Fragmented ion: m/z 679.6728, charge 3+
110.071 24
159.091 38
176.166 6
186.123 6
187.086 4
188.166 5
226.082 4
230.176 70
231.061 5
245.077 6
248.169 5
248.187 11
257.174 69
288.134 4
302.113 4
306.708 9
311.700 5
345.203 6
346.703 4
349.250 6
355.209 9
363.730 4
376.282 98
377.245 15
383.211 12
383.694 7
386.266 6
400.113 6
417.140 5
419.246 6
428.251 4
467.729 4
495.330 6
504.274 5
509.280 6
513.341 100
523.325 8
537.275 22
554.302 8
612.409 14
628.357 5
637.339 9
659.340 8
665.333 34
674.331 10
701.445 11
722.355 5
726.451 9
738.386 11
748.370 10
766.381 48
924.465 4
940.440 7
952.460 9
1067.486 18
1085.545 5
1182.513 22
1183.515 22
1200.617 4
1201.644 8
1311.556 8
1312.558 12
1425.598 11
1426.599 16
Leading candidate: [TMT6plex]-FC[Carbamidomethyl]QTWDDENVHK[TMT6plex] (secure, 99%)
PTMs: a TMT 6/10/11-plex tag on the N-terminus, carbamidomethylation on C2 and a TMT 6/10/11-plex tag on K12; Formula: C84[13C]8H135N21[15N]2O27S; Precursor mass error: +6.8 ppm; Backbone bonds with an ion: 11 of 11; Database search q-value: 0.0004; Neutral mass: 2035.997 Da; Termini: one end was not made by the enzyme; Residues the ladder does not order: none
Assignments:
* 376.282 = y(1)
* 513.341 = y(2)
* 257.174 = y(2)++
* 612.409 = y(3)
* 306.708 = y(3)++
* 726.451 = y(4)
* 363.730 = y(4)++
* 428.251 = y(5)++
* 1085.545 = y(7)
* 377.245 = b(1)
* 537.275 = b(2)
* 665.333 = b(3)
* 766.381 = b(4)
* 952.460 = b(5)
* 1067.486 = b(6)
* 1182.513 = b(7)
* 1311.556 = b(8)
* 1425.598 = b(9)
* 495.330 = y(2)-H2O
* 355.209 = y(4)-NH3++
* 419.246 = y(5)-H2O++
* 748.370 = b(4)-H2O
* 349.250 = a(1)
* 509.280 = a(2)
* 637.339 = a(3)
* 738.386 = a(4)
* 924.465 = a(5)
* 231.061 = internal-DD
* 245.077 = internal-DE
* 288.134 = internal-TW
* 302.113 = internal-WD
* 110.071 = imm H
* 159.091 = imm W
* 1183.515 = b(7) 13C
* 1312.558 = b(8) 13C
* 1426.599 = b(9) 13C

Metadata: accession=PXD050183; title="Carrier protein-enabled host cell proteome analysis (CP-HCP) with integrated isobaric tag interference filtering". Origin (species): Escherichia coli. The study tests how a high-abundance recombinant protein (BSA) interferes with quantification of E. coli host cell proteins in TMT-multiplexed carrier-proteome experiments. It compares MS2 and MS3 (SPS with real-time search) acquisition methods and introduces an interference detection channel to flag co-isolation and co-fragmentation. Conditions of this sample: strain: DH5-alpha; material: cell lysate digest; medium: LB broth. Proteins were cut into peptides with trypsin. Which instrument and fragmentation? Orbitrap Fusion and HCD.